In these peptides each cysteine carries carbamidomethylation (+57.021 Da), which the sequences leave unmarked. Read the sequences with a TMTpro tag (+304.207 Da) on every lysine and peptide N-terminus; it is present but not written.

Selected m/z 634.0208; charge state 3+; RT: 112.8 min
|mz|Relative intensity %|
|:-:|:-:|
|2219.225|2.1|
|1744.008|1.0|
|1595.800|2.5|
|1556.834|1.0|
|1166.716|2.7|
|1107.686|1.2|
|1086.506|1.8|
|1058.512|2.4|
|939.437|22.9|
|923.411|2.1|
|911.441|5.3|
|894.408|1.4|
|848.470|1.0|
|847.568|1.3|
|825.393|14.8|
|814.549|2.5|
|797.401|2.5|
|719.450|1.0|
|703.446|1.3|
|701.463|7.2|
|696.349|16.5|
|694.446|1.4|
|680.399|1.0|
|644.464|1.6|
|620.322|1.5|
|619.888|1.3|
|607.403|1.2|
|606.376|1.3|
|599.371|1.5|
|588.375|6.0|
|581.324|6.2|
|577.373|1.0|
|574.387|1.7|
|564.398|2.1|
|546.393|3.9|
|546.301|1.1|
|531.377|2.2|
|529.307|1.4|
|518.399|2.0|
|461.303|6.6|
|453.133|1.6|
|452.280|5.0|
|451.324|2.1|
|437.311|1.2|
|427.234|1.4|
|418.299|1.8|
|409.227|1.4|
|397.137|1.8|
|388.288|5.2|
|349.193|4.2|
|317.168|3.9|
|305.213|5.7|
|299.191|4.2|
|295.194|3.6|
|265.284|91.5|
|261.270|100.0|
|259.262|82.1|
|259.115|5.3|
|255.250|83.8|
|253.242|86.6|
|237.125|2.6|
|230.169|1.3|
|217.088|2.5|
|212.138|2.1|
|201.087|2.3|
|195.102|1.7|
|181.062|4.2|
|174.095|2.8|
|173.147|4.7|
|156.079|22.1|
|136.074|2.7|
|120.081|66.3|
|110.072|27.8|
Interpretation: FEDENFILKH, 0.99
PTMs: only the fixed ones; Chemical formula: C76[13C]14H136N16[15N]4O24; Calculated monoisotopic mass: 1899.0387 Da; Error: +1.0 ppm; Explained intensity: 28%; Bond coverage: 9 of 9
What each peak is:
156.079	y(1) +H
588.375	y(2) +K
701.463	y(3) +L
814.549	y(4) +I
452.280	b(1) +F
581.324	b(2) +E
696.349	b(3) +D
825.393	b(4) +E
939.437	b(5) +N
1086.506	b(6) +F
797.401	a(4)
911.441	a(5)
1058.512	a(6)
110.072	imm H
120.081	imm F
305.213	tag ion

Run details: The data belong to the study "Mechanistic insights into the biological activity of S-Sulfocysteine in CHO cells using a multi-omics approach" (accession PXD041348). Sample origin: Cricetulus griseus. Conditions of this sample: run type: fraction series; strain: CHO-K1 GS; material: cells; extract: tryptic peptides, high pH reversed-phase fraction; fraction: fraction 3. Digestion of the proteins employed trypsin. MS instrument: timsTOF Pro.